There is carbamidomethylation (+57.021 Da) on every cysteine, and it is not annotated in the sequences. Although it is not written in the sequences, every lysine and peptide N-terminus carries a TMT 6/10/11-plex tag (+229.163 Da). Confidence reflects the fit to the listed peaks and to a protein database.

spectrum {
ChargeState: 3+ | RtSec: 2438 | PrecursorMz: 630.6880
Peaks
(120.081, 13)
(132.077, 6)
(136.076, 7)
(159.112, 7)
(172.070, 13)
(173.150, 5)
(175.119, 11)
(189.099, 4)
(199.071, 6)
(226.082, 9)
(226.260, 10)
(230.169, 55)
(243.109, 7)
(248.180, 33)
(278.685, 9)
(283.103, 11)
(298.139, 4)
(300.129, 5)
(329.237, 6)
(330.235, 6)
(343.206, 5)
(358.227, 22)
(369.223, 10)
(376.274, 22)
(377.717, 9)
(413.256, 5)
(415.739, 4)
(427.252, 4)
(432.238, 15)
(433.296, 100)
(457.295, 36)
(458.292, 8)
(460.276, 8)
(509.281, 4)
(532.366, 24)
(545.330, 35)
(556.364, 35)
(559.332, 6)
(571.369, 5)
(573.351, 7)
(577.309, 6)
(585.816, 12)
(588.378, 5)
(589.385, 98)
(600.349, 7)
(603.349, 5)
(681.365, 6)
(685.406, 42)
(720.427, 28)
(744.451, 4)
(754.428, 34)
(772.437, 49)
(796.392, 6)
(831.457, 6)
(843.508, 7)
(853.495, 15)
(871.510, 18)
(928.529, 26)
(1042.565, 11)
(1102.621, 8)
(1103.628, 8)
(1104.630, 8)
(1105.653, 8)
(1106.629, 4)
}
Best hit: QVVESVGNQMGVGK
Certainty: 0.99
Other contenders: none
Monoisotopic mass: 1889.0446 Da
Share of listed intensity explained: 65%
Cleavages seen: 13 of 13
Source protein: Serine/threonine-protein kinase RIO2 (RIOK2, Q9BVS4)
Residues: 92-105
Protein's organism: Homo sapiens
Neutral mass: 1889.042 Da
Assignments: 172.070 int(GN), 230.169 tag ion, 243.109 int(NQ), 300.129 int(GNQ), 330.235 a1, 358.227 b1, 376.274 y1, 433.296 y2, 457.295 b2, 532.366 y3, 556.364 b3, 589.385 y4, 685.406 b4, 720.427 y5, 754.428 b5-H2O, 772.437 b5, 831.457 y6-NH3, 843.508 a6, 853.495 b6-H2O, 871.510 b6, 928.529 b7, 1042.565 b8

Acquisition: This sample is of Homo sapiens origin. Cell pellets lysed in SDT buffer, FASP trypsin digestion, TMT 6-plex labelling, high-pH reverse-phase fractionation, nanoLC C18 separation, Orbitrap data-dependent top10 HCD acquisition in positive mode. Conditions of this sample: strain: SaOS-2; material: osteosarcoma cells; tmt mix: MST4 overexpression and empty vector control, three replicates each. Digestion protease: trypsin. Mass spectrometer Orbitrap Fusion, fragmentation HCD.